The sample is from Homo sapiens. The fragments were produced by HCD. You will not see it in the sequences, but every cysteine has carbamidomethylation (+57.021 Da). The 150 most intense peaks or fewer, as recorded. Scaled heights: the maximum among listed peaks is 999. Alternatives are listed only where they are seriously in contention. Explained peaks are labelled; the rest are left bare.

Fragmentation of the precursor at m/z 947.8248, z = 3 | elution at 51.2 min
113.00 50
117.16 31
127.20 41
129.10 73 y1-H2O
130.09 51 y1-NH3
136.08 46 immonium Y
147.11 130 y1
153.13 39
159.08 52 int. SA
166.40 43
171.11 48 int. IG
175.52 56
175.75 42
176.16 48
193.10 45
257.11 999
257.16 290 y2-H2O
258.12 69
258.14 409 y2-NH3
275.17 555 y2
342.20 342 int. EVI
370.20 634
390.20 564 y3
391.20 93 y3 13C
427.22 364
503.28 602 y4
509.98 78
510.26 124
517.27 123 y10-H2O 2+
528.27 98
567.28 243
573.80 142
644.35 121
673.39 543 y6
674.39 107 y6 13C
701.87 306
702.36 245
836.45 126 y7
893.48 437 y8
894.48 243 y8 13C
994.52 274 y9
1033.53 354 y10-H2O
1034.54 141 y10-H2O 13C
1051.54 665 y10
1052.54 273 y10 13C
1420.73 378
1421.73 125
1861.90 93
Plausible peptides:
#1 ELKSAFEETGKTKEVIGTGYGILDQK: 90%
PTMs: none; Formula: C126H205N31O43; Monoisotopic mass: 2840.4808 Da; Mass error: -9.9 ppm; Bonds covered: 9 of 25; Precursor neutral mass: 2840.453 Da; Order not fixed by the main ion series: E1-I16, G21-I22